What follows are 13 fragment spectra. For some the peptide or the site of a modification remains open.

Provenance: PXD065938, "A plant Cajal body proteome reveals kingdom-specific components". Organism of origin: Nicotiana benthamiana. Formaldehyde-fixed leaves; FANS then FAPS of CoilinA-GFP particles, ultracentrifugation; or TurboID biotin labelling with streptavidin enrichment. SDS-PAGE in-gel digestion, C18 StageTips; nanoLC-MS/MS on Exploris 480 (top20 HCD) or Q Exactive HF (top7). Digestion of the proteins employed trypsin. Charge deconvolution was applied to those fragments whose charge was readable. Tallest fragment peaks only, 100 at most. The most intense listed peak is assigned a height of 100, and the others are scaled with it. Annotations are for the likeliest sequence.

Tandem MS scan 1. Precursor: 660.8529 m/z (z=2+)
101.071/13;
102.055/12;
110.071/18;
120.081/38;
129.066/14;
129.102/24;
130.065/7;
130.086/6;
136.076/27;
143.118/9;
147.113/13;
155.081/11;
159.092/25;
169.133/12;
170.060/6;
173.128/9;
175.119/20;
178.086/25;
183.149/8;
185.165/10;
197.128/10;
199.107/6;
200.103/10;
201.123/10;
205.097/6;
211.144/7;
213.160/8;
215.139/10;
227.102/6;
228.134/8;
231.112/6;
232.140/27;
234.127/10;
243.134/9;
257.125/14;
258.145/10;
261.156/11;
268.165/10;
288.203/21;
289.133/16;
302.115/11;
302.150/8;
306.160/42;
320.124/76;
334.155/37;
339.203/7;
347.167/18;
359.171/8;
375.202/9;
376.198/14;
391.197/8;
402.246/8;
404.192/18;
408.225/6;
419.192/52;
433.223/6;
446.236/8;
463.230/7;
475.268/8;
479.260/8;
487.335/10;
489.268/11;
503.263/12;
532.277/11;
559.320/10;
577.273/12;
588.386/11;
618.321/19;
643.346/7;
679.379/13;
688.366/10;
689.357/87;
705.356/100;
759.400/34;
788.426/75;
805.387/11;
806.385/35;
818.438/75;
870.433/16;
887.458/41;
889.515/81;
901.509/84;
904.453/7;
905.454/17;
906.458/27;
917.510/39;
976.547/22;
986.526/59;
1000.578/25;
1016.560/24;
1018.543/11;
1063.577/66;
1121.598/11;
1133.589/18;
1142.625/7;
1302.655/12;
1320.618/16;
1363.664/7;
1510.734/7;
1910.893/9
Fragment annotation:
175.119	y1
232.140	y2
705.356	y7
917.510	y9
404.192	b4
503.263	b5
818.438	b8
302.150	y3-NH3
479.260	y10-NH3 2+
199.107	b2-NH3
887.458	b9-H2O
376.198	a4
475.268	a5
Possible peptides:
* KSMGVITTSPSGR, probability 0.65
Neutral mass: 1319.691 Da

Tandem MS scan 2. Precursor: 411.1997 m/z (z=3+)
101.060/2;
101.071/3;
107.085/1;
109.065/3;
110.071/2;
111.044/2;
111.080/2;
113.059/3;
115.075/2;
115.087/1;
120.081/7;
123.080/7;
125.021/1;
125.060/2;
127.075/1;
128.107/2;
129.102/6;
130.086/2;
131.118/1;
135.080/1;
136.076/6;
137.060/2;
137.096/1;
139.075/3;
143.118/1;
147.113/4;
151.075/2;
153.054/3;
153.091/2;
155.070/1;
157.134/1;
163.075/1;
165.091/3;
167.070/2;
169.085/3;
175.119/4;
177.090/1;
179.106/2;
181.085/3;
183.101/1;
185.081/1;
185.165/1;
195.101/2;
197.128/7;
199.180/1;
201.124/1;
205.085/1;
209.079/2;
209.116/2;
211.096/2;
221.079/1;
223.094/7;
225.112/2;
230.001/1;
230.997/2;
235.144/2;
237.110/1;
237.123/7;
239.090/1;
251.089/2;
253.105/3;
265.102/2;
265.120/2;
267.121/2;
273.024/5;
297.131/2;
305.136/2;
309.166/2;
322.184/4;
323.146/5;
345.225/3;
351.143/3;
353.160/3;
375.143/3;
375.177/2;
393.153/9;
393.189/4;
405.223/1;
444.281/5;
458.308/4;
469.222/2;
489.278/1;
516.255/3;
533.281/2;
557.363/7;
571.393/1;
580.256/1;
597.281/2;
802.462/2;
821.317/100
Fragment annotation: no ion series assigned
Possible peptides: none found
Neutral mass: 1230.577 Da

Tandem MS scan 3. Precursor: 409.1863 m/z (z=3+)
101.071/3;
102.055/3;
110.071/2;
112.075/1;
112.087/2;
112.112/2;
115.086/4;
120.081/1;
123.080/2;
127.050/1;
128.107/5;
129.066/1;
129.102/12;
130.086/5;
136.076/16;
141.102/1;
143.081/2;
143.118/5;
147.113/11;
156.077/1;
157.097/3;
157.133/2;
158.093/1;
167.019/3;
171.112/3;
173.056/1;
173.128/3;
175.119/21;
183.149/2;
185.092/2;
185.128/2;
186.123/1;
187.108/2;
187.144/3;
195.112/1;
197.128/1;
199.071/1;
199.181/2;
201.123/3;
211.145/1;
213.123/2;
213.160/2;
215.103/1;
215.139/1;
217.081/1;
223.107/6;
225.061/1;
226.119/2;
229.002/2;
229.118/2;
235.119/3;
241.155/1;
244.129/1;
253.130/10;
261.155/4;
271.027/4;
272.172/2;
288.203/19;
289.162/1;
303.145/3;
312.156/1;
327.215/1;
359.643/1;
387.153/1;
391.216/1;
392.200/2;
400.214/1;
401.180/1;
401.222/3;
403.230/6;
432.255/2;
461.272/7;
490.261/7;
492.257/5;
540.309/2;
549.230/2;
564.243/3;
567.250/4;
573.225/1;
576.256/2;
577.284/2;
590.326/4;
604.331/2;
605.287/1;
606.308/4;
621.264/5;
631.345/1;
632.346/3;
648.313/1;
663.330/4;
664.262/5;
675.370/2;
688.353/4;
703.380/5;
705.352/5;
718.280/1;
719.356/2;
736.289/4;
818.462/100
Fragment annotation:
175.119	y1
288.203	y2
403.230	y3
490.261	y4
605.287	y5
303.145	y5 2+
564.243	b4
621.264	b5
736.289	b6
158.093	y1-NH3
718.280	b6-H2O
359.643	b6-H2O 2+
401.180	internal RED
102.055	imm E
112.087	imm R-NH3
136.076	imm Y
Possible peptides:
* YREDGDSDIR, probability 0.90
Modifications: none; Cleavages seen: 6 of 9; Neutral mass: 1224.537 Da

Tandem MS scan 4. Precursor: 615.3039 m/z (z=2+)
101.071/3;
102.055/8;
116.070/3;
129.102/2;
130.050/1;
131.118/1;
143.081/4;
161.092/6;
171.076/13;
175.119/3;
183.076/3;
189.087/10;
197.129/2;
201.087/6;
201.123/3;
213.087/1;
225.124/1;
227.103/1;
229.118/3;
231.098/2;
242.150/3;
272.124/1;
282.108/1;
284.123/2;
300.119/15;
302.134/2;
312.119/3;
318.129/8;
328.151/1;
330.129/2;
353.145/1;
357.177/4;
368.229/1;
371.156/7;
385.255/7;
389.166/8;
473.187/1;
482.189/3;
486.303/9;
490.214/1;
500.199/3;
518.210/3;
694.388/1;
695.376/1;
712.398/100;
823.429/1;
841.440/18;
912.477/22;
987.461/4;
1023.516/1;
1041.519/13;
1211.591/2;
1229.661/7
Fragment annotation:
175.119	y1
385.255	y3
486.303	y4
712.398	y6
841.440	y7
912.477	y8
1041.519	y9
189.087	b2
318.129	b3
389.166	b4
518.210	b5
368.229	y3-NH3
694.388	y6-H2O
695.376	y6-NH3
823.429	y7-H2O
1023.516	y9-H2O
171.076	b2-H2O
300.119	b3-H2O
371.156	b4-H2O
500.199	b5-H2O
161.092	a2
490.214	a5
183.076	internal EA-H2O
201.087	internal EA
213.087	internal TE-H2O
227.103	internal EP
231.098	internal TE
284.123	internal TEA-H2O
302.134	internal TEA
312.119	internal EAE-H2O
328.151	internal PET
330.129	internal EAE
102.055	imm E
Possible peptides:
* STEAEPETPIR, probability 0.99
Modifications: none; Cleavages seen: 7 of 10; Protein: Zinc-finger homeodomain protein 9-like (LOC104244189, A0A1U7Y3Z8); Neutral mass: 1228.593 Da

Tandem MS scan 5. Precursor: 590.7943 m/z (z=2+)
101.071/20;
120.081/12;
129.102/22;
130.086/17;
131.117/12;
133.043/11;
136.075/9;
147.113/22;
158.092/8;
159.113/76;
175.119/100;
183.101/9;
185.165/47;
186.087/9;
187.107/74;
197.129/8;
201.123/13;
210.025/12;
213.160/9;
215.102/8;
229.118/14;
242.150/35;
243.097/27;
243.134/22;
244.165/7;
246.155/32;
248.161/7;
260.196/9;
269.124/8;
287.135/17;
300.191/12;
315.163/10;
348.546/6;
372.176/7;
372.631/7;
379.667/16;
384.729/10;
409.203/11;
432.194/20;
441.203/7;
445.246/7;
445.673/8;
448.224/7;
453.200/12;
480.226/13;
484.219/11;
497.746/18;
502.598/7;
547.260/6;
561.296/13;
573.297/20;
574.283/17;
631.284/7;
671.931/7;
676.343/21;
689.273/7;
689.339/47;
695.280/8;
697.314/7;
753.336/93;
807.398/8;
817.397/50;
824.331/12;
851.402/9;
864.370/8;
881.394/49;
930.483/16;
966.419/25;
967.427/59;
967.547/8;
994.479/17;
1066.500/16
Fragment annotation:
175.119	y1
753.336	y6
881.394	y7
441.203	y7 2+
994.479	y8
497.746	y8 2+
187.107	b2
300.191	b3
158.092	y1-NH3
689.339	y6-CH4SO
817.397	y7-CH4SO
864.370	y7-NH3
409.203	y7-CH4SO 2+
930.483	y8-CH4SO
159.113	a2
101.071	imm Q
Possible peptides:
* SVIQGQM[+15.9949]M[+15.9949]VR, probability 0.55
Neutral mass: 1179.574 Da

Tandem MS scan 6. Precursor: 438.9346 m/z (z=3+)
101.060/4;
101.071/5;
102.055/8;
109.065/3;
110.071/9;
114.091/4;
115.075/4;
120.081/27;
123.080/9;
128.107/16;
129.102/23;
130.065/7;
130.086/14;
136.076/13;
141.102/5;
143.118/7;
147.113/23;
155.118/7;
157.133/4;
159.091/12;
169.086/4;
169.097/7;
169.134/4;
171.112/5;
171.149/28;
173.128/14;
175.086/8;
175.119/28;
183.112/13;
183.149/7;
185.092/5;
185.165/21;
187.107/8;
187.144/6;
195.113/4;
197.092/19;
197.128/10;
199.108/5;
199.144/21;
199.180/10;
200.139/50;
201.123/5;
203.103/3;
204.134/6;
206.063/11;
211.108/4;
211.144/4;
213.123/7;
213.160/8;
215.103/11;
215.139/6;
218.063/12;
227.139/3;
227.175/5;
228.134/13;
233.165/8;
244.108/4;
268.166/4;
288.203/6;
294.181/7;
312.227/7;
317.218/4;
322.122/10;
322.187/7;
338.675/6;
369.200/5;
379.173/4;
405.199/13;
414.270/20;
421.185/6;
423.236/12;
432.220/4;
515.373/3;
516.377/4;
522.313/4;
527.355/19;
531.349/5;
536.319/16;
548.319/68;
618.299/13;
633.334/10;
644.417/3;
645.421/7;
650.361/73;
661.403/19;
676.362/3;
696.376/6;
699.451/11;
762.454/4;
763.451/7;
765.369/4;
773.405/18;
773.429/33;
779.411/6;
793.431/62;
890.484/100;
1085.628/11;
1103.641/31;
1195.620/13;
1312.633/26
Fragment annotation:
175.119	y1
288.203	y2
522.313	y4
696.376	y6
793.431	y7
890.484	y8
199.144	b2
312.227	b3
171.149	a2
110.071	imm H
Possible peptides:
* VVLLPPSSPHLR, probability 0.95
Modifications: none; Cleavages seen: 8 of 11; Neutral mass: 1313.782 Da

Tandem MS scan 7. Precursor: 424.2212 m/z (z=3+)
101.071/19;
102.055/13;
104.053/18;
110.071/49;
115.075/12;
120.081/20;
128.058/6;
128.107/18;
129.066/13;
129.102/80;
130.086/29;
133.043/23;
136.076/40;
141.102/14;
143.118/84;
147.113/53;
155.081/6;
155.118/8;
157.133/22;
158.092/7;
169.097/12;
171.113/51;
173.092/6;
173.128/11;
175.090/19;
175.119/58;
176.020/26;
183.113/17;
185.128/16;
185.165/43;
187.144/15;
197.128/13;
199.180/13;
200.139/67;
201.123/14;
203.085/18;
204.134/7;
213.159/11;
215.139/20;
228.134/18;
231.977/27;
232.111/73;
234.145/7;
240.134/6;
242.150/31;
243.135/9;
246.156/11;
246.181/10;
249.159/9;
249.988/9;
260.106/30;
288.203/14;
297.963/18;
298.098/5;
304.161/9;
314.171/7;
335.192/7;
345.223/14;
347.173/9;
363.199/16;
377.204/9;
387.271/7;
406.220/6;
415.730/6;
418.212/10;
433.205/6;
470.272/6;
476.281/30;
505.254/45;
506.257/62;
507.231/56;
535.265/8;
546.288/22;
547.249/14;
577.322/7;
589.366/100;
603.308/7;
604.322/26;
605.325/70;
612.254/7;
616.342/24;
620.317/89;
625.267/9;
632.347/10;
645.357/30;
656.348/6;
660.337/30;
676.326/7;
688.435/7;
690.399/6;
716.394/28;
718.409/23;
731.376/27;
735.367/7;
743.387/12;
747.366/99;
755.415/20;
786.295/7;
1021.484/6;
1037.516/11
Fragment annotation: no ion series assigned
Possible peptides: no peptide assigned
Neutral mass: 1269.642 Da

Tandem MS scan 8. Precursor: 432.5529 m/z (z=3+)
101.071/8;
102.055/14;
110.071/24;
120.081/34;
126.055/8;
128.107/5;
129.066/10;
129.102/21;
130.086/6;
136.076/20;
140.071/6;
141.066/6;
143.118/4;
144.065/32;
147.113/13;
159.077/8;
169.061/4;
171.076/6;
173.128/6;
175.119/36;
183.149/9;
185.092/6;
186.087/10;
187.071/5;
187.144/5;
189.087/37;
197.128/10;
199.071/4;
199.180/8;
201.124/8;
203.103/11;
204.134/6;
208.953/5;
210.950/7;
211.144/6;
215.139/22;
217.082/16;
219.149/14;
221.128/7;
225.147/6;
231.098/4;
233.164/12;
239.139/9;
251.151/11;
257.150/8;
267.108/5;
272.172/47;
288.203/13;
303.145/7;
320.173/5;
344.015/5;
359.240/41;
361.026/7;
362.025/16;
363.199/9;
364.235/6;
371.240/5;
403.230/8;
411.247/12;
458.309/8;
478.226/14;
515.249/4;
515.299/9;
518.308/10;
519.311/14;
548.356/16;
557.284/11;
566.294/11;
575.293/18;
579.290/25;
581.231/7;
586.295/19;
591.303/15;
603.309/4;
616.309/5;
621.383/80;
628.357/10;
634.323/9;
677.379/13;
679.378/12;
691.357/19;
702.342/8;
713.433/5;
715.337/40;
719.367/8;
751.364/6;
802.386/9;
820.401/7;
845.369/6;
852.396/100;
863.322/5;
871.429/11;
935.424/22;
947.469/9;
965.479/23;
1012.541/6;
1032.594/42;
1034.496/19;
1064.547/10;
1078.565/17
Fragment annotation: no ion series assigned
Possible peptides: not identified
Neutral mass: 1294.637 Da

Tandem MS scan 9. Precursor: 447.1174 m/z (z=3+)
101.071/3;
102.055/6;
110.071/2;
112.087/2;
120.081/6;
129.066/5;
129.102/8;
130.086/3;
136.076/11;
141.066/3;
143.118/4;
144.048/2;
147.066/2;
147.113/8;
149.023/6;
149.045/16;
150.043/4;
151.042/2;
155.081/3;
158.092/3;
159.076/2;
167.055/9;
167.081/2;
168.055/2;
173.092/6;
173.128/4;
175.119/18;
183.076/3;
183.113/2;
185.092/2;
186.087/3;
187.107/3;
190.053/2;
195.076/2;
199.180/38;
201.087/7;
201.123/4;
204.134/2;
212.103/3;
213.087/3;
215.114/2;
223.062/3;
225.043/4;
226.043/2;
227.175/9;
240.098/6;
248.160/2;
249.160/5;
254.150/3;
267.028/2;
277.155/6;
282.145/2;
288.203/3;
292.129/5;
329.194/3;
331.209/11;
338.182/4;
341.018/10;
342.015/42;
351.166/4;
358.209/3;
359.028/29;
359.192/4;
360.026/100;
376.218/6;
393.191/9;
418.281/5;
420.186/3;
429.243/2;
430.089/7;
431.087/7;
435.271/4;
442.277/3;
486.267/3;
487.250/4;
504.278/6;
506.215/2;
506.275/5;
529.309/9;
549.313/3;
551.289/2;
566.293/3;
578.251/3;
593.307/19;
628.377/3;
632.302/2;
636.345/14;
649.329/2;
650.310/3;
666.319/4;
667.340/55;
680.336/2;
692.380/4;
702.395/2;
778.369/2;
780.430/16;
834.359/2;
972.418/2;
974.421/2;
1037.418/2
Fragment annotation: no ion series assigned
Possible peptides: not identified
Neutral mass: 1338.330 Da

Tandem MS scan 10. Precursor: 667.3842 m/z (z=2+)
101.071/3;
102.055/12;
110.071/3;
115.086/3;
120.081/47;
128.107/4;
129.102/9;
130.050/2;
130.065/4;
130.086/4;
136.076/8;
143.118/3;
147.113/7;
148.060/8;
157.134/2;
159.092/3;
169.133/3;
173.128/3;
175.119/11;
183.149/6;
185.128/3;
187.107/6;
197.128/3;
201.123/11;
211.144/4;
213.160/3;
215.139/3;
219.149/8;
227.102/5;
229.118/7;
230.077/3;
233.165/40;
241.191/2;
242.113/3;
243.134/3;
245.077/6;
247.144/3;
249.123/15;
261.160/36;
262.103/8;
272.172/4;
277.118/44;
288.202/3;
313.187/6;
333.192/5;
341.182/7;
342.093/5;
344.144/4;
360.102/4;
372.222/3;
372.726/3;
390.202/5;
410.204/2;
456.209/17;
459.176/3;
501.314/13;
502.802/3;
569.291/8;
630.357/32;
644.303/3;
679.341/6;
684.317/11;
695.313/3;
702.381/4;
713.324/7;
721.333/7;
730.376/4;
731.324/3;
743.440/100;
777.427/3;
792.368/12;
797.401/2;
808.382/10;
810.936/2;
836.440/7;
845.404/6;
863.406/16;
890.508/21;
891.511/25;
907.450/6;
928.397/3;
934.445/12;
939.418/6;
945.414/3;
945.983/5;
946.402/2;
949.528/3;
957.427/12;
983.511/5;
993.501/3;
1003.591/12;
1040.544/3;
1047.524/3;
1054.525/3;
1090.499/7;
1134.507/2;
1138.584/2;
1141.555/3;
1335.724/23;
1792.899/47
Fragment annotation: no ion series assigned
Possible peptides: no reliable match
Neutral mass: 1332.754 Da

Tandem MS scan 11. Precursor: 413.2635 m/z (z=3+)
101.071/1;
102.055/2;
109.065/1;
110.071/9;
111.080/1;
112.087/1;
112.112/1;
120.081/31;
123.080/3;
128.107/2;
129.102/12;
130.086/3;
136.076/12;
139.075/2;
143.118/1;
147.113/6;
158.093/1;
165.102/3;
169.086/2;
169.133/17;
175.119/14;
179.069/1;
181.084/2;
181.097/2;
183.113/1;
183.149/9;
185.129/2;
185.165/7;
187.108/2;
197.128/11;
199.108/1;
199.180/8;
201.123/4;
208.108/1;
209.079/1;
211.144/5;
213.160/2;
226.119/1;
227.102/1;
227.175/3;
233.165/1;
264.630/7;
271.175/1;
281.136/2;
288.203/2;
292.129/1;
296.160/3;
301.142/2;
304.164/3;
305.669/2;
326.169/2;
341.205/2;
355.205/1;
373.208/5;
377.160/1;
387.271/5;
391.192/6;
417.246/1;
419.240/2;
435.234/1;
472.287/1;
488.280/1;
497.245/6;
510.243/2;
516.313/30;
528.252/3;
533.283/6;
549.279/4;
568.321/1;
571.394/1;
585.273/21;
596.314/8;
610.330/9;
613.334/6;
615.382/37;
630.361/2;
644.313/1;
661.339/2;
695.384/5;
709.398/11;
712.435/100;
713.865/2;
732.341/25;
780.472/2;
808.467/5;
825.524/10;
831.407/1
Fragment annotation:
175.119	y1
288.203	y2
201.123	b2
373.208	b4
709.398	b7
355.205	b7 2+
158.093	y1-NH3
271.175	y2-NH3
183.113	b2-H2O
110.071	imm H
112.087	imm R-NH3
Possible peptides:
* LSTAHAKLKLR, probability 0.35
Neutral mass: 1236.769 Da

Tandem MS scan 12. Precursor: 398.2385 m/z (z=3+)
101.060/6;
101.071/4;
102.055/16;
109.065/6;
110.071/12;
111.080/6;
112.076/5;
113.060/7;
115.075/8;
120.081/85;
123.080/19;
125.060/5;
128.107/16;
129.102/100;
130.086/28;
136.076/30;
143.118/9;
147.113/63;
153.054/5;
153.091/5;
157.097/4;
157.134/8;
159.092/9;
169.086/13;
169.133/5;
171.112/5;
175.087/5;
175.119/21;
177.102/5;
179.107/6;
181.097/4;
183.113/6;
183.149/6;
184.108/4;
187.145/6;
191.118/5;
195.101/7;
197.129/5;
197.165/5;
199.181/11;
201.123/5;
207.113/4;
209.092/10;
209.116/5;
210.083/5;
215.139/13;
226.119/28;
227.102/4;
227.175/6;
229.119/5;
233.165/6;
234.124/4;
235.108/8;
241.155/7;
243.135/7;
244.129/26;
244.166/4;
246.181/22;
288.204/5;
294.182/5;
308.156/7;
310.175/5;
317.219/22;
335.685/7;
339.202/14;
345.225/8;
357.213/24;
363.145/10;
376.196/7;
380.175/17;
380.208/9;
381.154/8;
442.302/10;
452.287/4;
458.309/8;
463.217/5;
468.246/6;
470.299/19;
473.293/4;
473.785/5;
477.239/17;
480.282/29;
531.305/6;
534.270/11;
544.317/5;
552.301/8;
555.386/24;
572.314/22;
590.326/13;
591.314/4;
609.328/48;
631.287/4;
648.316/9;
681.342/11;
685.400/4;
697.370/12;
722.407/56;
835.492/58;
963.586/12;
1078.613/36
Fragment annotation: no ion series assigned
Possible peptides: unknown
Neutral mass: 1191.694 Da

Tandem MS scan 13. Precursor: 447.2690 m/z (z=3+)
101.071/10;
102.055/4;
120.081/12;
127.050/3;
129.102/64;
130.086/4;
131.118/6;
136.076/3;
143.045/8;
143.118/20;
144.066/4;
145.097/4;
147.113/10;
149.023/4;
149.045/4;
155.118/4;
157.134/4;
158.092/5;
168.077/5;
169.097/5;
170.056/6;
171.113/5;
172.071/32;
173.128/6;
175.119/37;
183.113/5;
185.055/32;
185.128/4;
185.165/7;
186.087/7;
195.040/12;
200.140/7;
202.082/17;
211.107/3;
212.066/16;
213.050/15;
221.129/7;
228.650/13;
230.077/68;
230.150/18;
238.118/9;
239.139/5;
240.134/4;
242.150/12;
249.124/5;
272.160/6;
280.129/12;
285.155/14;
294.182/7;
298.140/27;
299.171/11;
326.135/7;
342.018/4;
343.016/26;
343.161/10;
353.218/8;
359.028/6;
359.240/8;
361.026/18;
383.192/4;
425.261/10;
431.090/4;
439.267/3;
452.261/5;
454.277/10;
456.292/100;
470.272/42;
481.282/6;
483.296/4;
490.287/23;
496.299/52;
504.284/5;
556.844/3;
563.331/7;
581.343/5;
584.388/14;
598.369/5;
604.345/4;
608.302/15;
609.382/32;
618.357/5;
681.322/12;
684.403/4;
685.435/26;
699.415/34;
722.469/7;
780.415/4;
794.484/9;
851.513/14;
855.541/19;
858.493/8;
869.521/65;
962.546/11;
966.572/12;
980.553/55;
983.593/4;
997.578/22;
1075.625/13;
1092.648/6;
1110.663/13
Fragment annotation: no ion series assigned
Possible peptides: unassigned
Neutral mass: 1338.785 Da